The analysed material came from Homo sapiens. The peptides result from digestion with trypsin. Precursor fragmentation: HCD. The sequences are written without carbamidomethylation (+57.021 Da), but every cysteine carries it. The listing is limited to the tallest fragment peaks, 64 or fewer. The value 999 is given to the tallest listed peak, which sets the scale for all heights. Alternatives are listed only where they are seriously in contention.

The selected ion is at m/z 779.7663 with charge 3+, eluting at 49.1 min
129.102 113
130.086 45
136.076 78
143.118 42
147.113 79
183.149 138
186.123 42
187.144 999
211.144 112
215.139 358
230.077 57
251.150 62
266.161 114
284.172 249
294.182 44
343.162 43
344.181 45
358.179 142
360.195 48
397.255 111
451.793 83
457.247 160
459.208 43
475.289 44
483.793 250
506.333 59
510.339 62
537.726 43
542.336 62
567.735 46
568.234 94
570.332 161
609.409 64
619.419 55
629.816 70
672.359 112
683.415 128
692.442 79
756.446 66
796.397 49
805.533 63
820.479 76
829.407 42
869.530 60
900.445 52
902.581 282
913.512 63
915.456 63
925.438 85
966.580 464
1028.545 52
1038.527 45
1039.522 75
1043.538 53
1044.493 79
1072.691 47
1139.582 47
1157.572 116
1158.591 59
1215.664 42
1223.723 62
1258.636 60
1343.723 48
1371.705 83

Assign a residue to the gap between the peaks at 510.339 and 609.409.
The residue matching the gap of 99.070 is valine (V), residue mass 99.068.

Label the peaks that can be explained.
y1 at 147.113; y2 at 284.172; y3 at 397.255; y4 at 510.339; y5 at 609.409; y6 at 756.446; y7 at 869.530; y8 at 966.580; y8^2 at 483.793; y11 at 1223.723; b2 at 215.139; b3 at 344.181; b4 at 459.208; b10 at 1043.538; b13 at 1258.636; b13^2 at 629.816; b14 at 1371.705; y1-18 at 129.102; y1-17 at 130.086; y2-18 at 266.161; y6-64 at 692.442; y7-64 at 805.533; y8-64 at 902.581; y8-64^2 at 451.793; y10-64 at 1072.691; a2 at 187.144; a14 at 1343.723; internal-LP-28 at 183.149; internal-GK at 186.123; internal-LP at 211.144; internal-IH at 251.150; internal-EAAA at 343.162; internal-PLM(+15.99) at 358.179; internal-LM(+15.99)V at 360.195; internal-PLM(+15.99)V at 457.247; internal-PLM(+15.99)VI at 570.332; internal-PLM(+15.99)VII at 683.415

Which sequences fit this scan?
- TLEDGKKEAAASGLPLM(+15.99)VIIHK: 0.99

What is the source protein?
Thioredoxin domain-containing protein 12 (TXNDC12, O95881), residues 42 to 63.

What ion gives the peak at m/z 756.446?
It is y6 at m/z 756.446: the last 6 residues (MVIIHK), charge 1+.

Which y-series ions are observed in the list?
y1, y2, y3, y4, y5, y6, y7, y8 and y11.

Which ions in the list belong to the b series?
b2, b3, b4, b10, b13 and b14.